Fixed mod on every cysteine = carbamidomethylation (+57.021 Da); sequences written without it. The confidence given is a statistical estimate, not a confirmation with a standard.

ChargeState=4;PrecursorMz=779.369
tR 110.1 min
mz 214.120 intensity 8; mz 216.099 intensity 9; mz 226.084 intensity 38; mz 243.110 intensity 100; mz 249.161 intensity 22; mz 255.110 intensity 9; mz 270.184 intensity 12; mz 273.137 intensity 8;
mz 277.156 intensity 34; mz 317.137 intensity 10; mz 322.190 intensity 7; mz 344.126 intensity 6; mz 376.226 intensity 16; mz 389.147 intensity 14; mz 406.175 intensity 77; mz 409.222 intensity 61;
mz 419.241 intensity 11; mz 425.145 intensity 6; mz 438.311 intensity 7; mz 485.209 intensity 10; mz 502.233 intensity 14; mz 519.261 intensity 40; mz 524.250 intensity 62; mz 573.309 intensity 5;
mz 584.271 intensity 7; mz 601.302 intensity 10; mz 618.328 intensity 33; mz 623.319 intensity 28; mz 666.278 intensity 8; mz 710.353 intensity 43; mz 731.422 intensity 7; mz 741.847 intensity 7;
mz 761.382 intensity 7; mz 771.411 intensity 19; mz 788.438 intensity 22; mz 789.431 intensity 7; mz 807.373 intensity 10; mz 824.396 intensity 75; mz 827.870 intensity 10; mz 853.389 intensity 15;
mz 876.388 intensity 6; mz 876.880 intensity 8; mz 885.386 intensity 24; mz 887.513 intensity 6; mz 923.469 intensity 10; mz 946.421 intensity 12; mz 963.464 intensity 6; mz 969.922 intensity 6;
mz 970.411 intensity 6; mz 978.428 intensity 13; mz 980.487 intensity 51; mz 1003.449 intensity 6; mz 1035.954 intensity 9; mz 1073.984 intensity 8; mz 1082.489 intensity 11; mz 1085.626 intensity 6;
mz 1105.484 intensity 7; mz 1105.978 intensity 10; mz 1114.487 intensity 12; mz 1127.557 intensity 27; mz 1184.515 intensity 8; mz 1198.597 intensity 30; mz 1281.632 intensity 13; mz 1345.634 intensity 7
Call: NQYLVLGVGTNWN[Deamidated]GDHM[Oxidation]AFGVNSVDSFR
Chance of being right: 0.95
Modified residues: deamidation on N13 and oxidation on M17; Matched intensity: 87%; Precursor neutral mass: 3113.447 Da
Identified fragments: 322.190 -> y2; 409.222 -> y3; 524.250 -> y4; 623.319 -> y5; 710.353 -> y6; 824.396 -> y7; 923.469 -> y8; 980.487 -> y9; 1127.557 -> y10; 1198.597 -> y11; 1345.634 -> y12; 741.847 -> y13(2+); 827.870 -> y15(2+); 885.386 -> y16(2+); 978.428 -> y17(2+); 1114.487 -> y20(2+); 243.110 -> b2; 406.175 -> b3; 519.261 -> b4; 618.328 -> b5; 788.438 -> b7; 887.513 -> b8; 807.373 -> y7-NH3; 963.464 -> y9-NH3; 1281.632 -> y12-CH4SO; 853.389 -> y16-CH4SO(2+); 876.388 -> y16-H2O(2+); 876.880 -> y16-NH3(2+); 969.922 -> y17-NH3(2+); 1082.489 -> y20-CH4SO(2+); 1105.484 -> y20-H2O(2+); 1105.978 -> y20-NH3(2+); 226.084 -> b2-NH3; 389.147 -> b3-NH3; 502.233 -> b4-NH3; 601.302 -> b5-NH3; 771.411 -> b7-NH3; 214.120 -> int VN; 216.099 -> int TN; 249.161 -> int YL-CO; 270.184 -> int VLG; 277.156 -> int YL; 376.226 -> int YLV; 425.145 -> int N[Deamidated]GDH

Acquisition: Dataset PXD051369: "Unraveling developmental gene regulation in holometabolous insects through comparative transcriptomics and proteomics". Organism(s): Bombyx mori. Conditions of this sample: material: whole animal; time: egg, freshly laid (white); stage: egg. Proteins were digested with trypsin. Precursors were fragmented using HCD; instrument: Orbitrap Exploris 480.